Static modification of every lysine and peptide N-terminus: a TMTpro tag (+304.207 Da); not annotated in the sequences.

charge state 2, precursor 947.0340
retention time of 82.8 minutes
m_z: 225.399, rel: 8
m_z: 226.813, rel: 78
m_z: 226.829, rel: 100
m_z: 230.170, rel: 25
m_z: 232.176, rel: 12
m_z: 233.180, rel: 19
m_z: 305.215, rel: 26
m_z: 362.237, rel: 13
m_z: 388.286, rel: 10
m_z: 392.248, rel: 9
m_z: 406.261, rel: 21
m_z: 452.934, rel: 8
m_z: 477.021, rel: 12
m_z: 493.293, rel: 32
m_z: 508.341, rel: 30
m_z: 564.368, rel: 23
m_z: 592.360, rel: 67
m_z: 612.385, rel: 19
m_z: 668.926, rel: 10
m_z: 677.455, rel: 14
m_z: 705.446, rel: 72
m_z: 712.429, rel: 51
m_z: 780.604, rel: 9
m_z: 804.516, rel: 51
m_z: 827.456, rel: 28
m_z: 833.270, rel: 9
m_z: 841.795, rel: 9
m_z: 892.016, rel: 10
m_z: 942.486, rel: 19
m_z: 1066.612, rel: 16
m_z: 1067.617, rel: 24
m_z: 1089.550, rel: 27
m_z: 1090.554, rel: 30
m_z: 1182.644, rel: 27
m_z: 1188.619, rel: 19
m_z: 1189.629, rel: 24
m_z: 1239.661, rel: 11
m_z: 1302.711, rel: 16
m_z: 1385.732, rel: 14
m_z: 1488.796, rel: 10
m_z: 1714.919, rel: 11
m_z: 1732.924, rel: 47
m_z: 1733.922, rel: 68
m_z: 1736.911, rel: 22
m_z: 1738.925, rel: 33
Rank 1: TSVLVFDDGFGK, 99%
PTMs: only the fixed ones; Calculated monoisotopic mass: 1892.0541 Da; Precursor error: -0.3 ppm; Protein match: Uncharacterized protein (Bd2109, Q6MLA6); Species: Bdellovibrio bacteriovorus; Measured neutral mass: 1892.053 Da
Labelled peaks: 508.34 [y2], 712.43 [y4], 827.46 [y5], 942.49 [y6], 1089.55 [y7], 1188.62 [y8], 406.26 [b1], 493.29 [b2], 592.36 [b3], 705.45 [b4], 804.52 [b5], 1066.61 [b7], 1385.73 [b10], 564.37 [a3], 677.46 [a4], 305.22 [cleaved tag], 1090.55 [y7 13C], 1189.63 [y8 13C]

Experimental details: Sample origin: Bdellovibrio bacteriovorus HD100. Recorded for this sample: strain: HD100 and K-12 MG1655; material: cell pellet; genotype: wild type; medium: Ca/HEPES buffer. Protease for the digest: trypsin. Instrument for these spectra: Orbitrap Fusion Lumos.